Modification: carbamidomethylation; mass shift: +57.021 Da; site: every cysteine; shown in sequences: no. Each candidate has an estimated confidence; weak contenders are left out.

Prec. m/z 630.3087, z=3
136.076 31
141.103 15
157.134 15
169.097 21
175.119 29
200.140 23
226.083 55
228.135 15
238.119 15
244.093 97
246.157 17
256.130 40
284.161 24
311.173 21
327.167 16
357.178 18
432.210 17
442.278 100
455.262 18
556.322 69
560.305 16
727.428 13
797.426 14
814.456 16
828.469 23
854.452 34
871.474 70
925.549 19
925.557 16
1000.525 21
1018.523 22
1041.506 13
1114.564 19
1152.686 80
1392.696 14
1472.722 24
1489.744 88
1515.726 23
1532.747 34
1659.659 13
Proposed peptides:
1) ENLPASYNEGSK(carb)NPVAR, good
Mods: carbamylation on K12
Molecular formula: C79H125N25O29
Calculated mass: 1887.9075 Da
Intensity explained: 66%
Backbone bonds with an ion: 11 of 16
Measured neutral mass: 1887.904 Da
Stretches of unproven order: E1-N2, P4-Y7, P14-V15
Fragment assignments:
| m/z | ion |
|---|---|
| 442.278 | y(4) |
| 244.093 | b(2) |
| 871.474 | y(8) |
| 556.322 | y(5) |
| 226.083 | b(2)-H2O |
| 256.130 | int. PAS |
| 854.452 | y(8)-NH3 |
| 1532.747 | y(14) |
| 136.076 | Y immonium |
| 175.119 | y(1) |
| 1515.726 | y(14)-NH3 |
| 200.140 | int. NL-CO |
| 1000.525 | y(9) |
| 311.173 | int. NPV |
| 169.097 | int. PA |
| 1114.564 | y(10) |
| 357.178 | b(3) |
| 246.157 | y(2) |
| 814.456 | y(7) |
| 228.135 | int. NL |
| 238.119 | int. PAS-H2O |
| 141.103 | int. PA-CO |
| 797.426 | y(7)-NH3 |
| 727.428 | y(6) |

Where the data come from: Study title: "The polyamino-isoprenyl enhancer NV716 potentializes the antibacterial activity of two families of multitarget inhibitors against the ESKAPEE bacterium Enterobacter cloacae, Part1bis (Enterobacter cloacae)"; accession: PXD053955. Species: Enterobacter cloacae. Recorded for this sample: strain: ATCC 23355; material: cell lysate; extract: streptavidin enrichment of click-labelled proteins. Enzyme: trypsin. Mass spectrometer: Q Exactive Plus. Multiply charged fragments may be listed at their singly charged m/z, since the data were charge-deconvoluted.